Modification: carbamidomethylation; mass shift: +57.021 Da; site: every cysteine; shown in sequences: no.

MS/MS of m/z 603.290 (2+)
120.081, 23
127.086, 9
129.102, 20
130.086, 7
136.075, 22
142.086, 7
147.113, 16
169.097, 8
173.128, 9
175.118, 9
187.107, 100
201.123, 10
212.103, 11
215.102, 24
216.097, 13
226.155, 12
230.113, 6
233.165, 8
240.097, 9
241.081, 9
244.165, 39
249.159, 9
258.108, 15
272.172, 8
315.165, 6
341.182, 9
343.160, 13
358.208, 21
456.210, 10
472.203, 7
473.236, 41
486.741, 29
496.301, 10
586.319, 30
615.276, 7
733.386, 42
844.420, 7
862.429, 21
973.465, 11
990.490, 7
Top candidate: DVQEFIDNPK via the M+1 peak (0.90)
Formula: C53H81N13O19 | Calculated mass: 1203.5772 Da | Intensity explained: 80% | Cleavages seen: 8 of 9 | Protein match: Mitochondrial chaperone BCS1 (BCS1L, Q9Y276) | Residues: 204-213 | Protein's organism: Homo sapiens
Interpreted peaks:
120.081, 23 immonium F
127.086, 9 unknown
129.102, 20 y1-H2O
130.086, 7 y1-NH3
136.075, 22 unknown
142.086, 7 unknown
147.113, 16 y1
169.097, 8 unknown
173.128, 9 unknown
175.118, 9 unknown
187.107, 100 a2
201.123, 10 unknown
212.103, 11 int NP
215.102, 24 b2
216.097, 13 unknown
226.155, 12 y2-H2O
230.113, 6 int QE-CO
233.165, 8 unknown
240.097, 9 int QE-H2O
241.081, 9 unknown
244.165, 39 y2
249.159, 9 unknown
258.108, 15 int QE
272.172, 8 unknown
315.165, 6 a3
341.182, 9 y3-NH3
343.160, 13 b3
358.208, 21 y3
456.210, 10 y4-NH3
472.203, 7 b4
473.236, 41 y4
486.741, 29 y8-H2O++
496.301, 10 unknown
586.319, 30 y5
615.276, 7 unknown
733.386, 42 y6
844.420, 7 y7-H2O
862.429, 21 y7
973.465, 11 y8-NH3
990.490, 7 y8

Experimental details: In terms of species, the sample is from Homo sapiens. The digest was prepared with trypsin. Fragmentation was carried out by HCD.